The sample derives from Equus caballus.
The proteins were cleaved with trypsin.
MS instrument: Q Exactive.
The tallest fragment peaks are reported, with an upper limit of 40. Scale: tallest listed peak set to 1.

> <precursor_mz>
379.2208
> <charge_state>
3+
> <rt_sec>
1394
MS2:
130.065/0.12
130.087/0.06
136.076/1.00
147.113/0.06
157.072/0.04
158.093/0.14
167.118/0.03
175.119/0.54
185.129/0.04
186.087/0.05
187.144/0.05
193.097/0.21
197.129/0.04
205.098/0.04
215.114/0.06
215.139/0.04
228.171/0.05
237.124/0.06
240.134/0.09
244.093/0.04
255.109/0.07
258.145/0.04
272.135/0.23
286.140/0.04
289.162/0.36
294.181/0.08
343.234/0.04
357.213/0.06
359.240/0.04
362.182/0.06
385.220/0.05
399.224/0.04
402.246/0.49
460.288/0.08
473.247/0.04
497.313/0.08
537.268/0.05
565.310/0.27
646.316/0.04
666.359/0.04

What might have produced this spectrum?
VKEITYINR (99%)

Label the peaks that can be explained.
mz,ion
175.119,y1
289.162,y2
402.246,y3
565.310,y4
666.359,y5
228.171,b2
357.213,b3
158.093,y1-NH3
272.135,y2-NH3
385.220,y3-NH3
187.144,internal-IT-CO
197.129,internal-IT-H2O
215.139,internal-IT
240.134,internal-KE-H2O
258.145,internal-KE
136.076,imm. Y

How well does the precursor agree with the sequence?
The expected m/z is 379.2205, making the error +0.8 ppm.

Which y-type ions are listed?
y1, y2, y3, y4 and y5.

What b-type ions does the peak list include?
b2 and b3.